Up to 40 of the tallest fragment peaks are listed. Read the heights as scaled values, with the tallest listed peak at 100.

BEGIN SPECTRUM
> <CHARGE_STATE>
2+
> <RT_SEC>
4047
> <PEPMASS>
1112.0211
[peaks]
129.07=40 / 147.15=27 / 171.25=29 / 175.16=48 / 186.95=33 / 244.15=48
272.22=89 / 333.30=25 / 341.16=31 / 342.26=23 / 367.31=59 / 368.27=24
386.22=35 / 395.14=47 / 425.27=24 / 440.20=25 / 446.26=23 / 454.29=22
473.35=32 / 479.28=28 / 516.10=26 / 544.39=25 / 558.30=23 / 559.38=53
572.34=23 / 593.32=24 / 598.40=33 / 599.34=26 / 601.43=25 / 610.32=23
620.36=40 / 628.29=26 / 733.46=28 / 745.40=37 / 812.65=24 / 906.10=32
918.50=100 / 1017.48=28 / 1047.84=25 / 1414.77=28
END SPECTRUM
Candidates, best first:
  VSTDQDVGEQM[Oxidation]VGQLFSNPR	99%
Monoisotopic mass: 2222.0274 Da
Precursor mass error: +0.1 ppm
Share of listed intensity explained: 37%
Observed mass: 2222.028 Da
Order not fixed by the main ion series: V1-S2, T3-V7, G8-M11, G13-Q14
Fragment assignments: 175.16 = y1, 272.22 = y2, 386.22 = y3, 473.35 = y4, 620.36 = y5, 733.46 = y6, 918.50 = y8, 1017.48 = y9, 186.95 = b2, 745.40 = b7, 628.29 = b6-H2O

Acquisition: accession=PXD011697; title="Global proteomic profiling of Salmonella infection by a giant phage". The sample: organism: Salmonella enterica serovar Typhimurium; material: cells; medium: M9CA medium with glucose. The peptides come from proteins digested with trypsin. What were the spectra measured on? Orbitrap Fusion Lumos. Fragment tolerance: 0.5 m/z.